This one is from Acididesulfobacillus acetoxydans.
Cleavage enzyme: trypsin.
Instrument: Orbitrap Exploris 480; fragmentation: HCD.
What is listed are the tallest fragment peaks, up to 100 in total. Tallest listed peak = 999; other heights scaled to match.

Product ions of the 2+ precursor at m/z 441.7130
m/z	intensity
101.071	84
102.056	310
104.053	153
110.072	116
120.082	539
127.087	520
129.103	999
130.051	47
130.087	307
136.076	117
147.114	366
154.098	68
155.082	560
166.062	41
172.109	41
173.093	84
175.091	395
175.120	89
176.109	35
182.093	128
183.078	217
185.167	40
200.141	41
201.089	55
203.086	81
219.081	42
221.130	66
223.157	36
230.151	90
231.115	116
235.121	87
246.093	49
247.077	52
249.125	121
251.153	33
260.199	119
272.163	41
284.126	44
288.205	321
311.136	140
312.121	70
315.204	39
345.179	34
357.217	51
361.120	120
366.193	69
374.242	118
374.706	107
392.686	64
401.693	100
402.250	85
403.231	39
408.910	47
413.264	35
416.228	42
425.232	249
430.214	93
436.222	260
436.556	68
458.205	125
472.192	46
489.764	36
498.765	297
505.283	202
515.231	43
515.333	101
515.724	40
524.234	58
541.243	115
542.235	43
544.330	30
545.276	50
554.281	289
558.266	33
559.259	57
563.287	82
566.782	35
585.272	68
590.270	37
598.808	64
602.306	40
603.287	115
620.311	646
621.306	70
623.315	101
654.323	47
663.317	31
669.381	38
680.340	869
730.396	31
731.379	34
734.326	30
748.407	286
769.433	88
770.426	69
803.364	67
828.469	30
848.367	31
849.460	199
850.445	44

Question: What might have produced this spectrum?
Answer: AMGGYDLR [secure, 98%]

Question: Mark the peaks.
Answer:
- 680.340: y6
- 175.091: a2
- 288.205: y2
- 104.053: immonium M
- 136.076: immonium Y
- 623.315: y5
- 175.120: y1
- 203.086: b2
- 403.231: y3
- 663.317: y6-NH3
Likely also present: QAEFTKDMNLK (3+, m/z 442.23): y1 147.114, y2 260.199, y3 374.242, y4 505.283, y5 620.311, y6 748.407